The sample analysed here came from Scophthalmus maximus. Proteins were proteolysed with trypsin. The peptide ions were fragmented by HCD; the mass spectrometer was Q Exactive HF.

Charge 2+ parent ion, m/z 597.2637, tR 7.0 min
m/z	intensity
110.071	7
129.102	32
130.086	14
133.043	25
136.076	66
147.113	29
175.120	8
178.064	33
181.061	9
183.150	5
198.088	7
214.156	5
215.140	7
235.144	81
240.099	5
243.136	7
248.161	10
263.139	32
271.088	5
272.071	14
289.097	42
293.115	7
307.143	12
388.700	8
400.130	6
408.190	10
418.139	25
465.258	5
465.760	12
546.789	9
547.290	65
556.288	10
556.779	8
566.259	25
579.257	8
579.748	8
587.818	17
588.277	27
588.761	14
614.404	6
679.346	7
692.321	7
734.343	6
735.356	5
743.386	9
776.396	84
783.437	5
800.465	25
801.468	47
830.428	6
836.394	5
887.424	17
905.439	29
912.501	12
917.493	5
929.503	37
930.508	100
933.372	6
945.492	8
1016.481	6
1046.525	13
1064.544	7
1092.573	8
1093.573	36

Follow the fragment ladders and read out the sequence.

The 2+ precursor at m/z 597.2637 corresponds to a neutral mass of 1192.513 Da.

y ladder, starting at 19.018 for water plus a proton, read from the C-terminus:
y1 147.113: +128.095 = K
y2 307.143: +160.030 = C(+57.02)
y3 408.190: +101.047 = T
y5 566.259: +158.069 = a gap consistent with A + S, or G + T
y6 679.346: +113.087 = L/I
y7 776.396: +97.050 = P
y8 905.439: +129.043 = E
Gap between the last y ion and the whole peptide (MH+): 288.08 = a gap consistent with C(+57.02) + Q

With a proton (1.007) as the starting point, the b ladder from the N-terminus reads:
b2 289.097: +288.090 = a gap consistent with C(+57.02) + Q
b3 418.139: +129.042 = E

These singly charged ions give only part of the sequence: [288.090 Da]EPL[158.069 Da]TC(+57.02)K. Leu and Ile weigh the same, so both are written L.

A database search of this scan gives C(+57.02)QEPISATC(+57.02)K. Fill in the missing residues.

288.090 = C(+57.02)Q (calculated 288.089)
158.069 = SA (calculated 158.069)
Peptide mass: 1192.522 Da (calculated).

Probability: 0.90
Labelled peaks:
ion	m/z
y_1-H2O	129.102
y_1-NH3	130.086
a_1	133.043
y_1	147.113
b_2-H2O	271.088
b_2-NH3	272.071
b_2	289.097
y_2	307.143
y_7²⁺	388.700
b_3-H2O	400.130
y_3	408.190
b_3	418.139
y_5	566.259
y_6	679.346
y_7	776.396
y_8-H2O	887.424
y_8	905.439
Probably mixed in: VYEGERPLTK [z=2] - y_2 248.161, b_2 263.139, b_6 734.343, y_7 800.465, y_8 929.503, y_9 1092.573